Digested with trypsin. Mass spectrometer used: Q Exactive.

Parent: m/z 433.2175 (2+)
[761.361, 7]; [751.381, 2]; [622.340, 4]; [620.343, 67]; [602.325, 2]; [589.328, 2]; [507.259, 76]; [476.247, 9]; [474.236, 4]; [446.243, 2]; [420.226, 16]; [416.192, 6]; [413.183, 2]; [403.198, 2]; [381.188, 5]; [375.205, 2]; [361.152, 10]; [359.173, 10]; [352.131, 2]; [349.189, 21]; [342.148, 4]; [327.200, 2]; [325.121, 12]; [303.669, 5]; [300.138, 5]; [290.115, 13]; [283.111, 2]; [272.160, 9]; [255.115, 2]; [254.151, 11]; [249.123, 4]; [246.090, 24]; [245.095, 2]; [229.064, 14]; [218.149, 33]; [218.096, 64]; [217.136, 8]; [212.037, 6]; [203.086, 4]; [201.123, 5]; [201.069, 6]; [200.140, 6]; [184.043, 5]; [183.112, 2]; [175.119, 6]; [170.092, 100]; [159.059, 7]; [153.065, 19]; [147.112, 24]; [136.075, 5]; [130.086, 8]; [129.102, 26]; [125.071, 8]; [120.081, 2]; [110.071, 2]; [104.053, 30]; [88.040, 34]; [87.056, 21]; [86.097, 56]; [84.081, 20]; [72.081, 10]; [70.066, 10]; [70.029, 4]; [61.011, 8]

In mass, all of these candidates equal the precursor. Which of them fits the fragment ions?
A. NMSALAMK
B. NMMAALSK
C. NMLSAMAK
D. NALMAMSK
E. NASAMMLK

Selected: C, NMLSAMAK. Count of matched b and y ions: 5 for A, 4 for B, 9 for C, 2 for D and 2 for E.

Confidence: 99%
Explained peaks:
507.26  y5
620.34  y6
218.10  a2
86.10  immonium L/I
218.15  y2
104.05  immonium M
129.10  y1-18
147.11  y1
246.09  b2
87.06  a1
349.19  y3
84.08  immonium K-17
420.23  y4
229.06  b2-17
290.12  internal SAM
254.15  internal LSA-18
361.15  internal SAMA
359.17  b3
272.16  internal LSA
130.09  y1-17
200.14  y2-18
201.12  y2-17
342.15  b3-17
203.09  internal AM
751.38  y7
602.33  y6-18
403.20  y4-17